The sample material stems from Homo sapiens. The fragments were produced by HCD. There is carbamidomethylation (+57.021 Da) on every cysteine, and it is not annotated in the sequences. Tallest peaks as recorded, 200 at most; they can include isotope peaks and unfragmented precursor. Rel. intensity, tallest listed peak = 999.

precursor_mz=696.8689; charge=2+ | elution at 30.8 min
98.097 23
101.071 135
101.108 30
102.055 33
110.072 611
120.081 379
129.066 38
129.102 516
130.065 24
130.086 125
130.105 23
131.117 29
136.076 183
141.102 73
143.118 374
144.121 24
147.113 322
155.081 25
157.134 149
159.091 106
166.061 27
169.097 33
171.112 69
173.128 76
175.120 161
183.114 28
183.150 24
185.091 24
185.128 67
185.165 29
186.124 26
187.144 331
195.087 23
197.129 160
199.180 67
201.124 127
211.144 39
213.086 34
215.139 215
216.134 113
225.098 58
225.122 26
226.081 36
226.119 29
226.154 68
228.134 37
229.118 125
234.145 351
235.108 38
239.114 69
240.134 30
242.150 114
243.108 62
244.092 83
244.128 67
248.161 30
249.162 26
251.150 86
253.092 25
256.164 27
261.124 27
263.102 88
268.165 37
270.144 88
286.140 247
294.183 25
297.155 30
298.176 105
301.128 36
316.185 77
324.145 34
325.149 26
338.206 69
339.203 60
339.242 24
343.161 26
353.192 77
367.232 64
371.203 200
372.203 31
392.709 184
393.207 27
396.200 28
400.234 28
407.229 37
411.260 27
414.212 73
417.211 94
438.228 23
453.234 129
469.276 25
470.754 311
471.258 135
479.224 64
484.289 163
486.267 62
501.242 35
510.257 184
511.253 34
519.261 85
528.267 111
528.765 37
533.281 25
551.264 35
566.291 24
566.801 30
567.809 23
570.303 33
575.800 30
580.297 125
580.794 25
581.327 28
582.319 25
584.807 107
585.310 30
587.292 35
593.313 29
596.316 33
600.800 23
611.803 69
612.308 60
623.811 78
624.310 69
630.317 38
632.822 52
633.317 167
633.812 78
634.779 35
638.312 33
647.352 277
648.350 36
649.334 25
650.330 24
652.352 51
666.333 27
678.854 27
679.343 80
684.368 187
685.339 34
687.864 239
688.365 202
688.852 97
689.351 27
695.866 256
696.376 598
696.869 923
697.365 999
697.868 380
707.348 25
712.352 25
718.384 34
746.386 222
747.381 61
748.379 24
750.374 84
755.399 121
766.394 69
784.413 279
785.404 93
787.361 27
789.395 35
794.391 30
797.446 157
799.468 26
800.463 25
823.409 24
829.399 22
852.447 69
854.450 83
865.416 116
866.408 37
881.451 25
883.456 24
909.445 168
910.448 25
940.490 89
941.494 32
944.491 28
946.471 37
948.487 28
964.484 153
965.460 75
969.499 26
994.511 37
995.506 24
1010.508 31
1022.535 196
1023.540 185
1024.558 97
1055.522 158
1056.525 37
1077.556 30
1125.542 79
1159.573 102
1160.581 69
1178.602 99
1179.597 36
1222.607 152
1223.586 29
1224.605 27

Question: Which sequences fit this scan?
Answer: [Gln->pyro-Glu]-QILDGVHYLHSK - confident, 99%

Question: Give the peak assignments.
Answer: 147.113 (y1), 234.145 (y2), 371.203 (y3), 484.289 (y4), 647.352 (y5), 784.413 (y6), 392.709 (y6++), 940.490 (y8), 470.754 (y8++), 1055.522 (y9), 528.267 (y9++), 584.807 (y10++), 225.122 (b2), 338.206 (b3), 453.234 (b4), 510.257 (b5), 746.386 (b7), 909.445 (b8), 1022.535 (b9), 1159.573 (b10), 580.297 (b10++), 623.811 (b11++), 129.102 (y1-H2O), 130.086 (y1-NH3), 216.134 (y2-H2O), 353.192 (y3-H2O), 630.317 (y5-NH3), 766.394 (y6-H2O), 519.261 (y9-H2O++), 575.800 (y10-H2O++), 197.129 (a2), 718.384 (a7), 881.451 (a8), 687.864 (parent-H2O++), 696.869 (parent++), 201.124 (internal LD-CO), 225.098 (internal HS), 229.118 (internal LD), 251.150 (internal LH), 286.140 (internal LDG), 301.128 (internal HY), 414.212 (internal HYL), 501.242 (internal YLHS), 101.071 (imm(Q)), 101.108 (imm(K)), 110.072 (imm(H)), 136.076 (imm(Y)), 130.105 (y1-H2O iso1), 372.203 (y3 iso1), 393.207 (y6++ iso1), 471.258 (y8++ iso1), 528.765 (y9++ iso1), 580.794 (b10++ iso1), 585.310 (y10++ iso1), 624.310 (b11++ iso1), 648.350 (y5 iso1), 688.365 (parent-H2O++ iso1), 697.365 (parent++ iso1), 697.868 (parent++ iso2), 910.448 (b8 iso1), 941.494 (y8 iso1), 1023.540 (b9 iso1), 1056.525 (y9 iso1), 1160.581 (b10 iso1)

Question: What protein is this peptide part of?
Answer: Death-associated protein kinase 3 (DAPK3, O43293), residues 122 to 133.

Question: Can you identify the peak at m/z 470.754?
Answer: For m/z 470.754, the assignment is y8++: the last 8 residues (GVHYLHSK), charge 2+.

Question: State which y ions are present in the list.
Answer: y1, y2, y3, y4, y5, y6, y8, y9 and y10.